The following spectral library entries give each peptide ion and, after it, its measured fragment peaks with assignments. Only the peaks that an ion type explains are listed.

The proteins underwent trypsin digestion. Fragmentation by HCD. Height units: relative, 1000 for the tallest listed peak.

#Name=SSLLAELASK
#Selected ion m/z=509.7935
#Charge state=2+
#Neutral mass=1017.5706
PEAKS
86.097 = 1000 [imm. L/I], 129.102 = 127 [y1-H2O], 84.081 = 121 [imm. K-NH3],
102.055 = 102 [imm. E], 84.045 = 92 [imm. E-H2O], 270.145 = 92 [b3-H2O],
314.171 = 78 [internal LAE], 234.145 = 76 [y2], 147.077 = 70 [a2],
147.113 = 62 [y1], 199.181 = 61 [internal LL-CO], 618.347 = 59 [y6],
185.128 = 55 [internal LA], 305.184 = 52 [y3], 201.087 = 50 [internal AE],
175.072 = 47 [b2], 173.129 = 41 [internal SL-CO], 418.268 = 38 [y4],
731.431 = 34 [y7], 130.087 = 32 [y1-NH3], 227.175 = 31 [internal LL],
201.122 = 26 [internal SL], 173.092 = 25 [internal AE-CO], 157.134 = 25 [internal LA-CO],
215.139 = 23 [internal EL-CO], 157.061 = 22 [b2-H2O], 243.134 = 22 [internal EL],
288.155 = 21 [b3], 183.113 = 19 [internal SL-H2O], 216.135 = 19 [y2-H2O],
385.207 = 19 [internal AELA]
Confidence: firm